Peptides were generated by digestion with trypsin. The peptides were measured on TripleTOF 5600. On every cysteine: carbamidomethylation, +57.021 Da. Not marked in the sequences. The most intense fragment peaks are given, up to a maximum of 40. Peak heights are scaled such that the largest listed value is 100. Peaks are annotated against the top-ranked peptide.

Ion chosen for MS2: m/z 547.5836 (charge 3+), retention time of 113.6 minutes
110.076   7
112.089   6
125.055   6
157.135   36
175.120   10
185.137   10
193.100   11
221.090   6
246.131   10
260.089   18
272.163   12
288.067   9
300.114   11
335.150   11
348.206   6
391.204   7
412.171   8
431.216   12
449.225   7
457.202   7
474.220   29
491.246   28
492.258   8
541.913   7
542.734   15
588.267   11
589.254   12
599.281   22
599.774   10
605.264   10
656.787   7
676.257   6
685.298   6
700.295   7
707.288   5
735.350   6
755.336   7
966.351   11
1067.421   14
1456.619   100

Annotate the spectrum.
1456.619 y12
157.135 a2
599.281 y9²⁺
260.089 SGD internal
542.734 y8²⁺
1067.421 y8-NH3
272.163 b3
589.254 y4-NH3
175.120 y1
246.131 y3²⁺
541.913 p-NH3³⁺
656.787 y10²⁺
457.202 y11³⁺
112.089 immonium R-NH3
685.298 y11²⁺

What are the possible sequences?
- ALSGDLGYEEN[Deamidated]CRR | 98%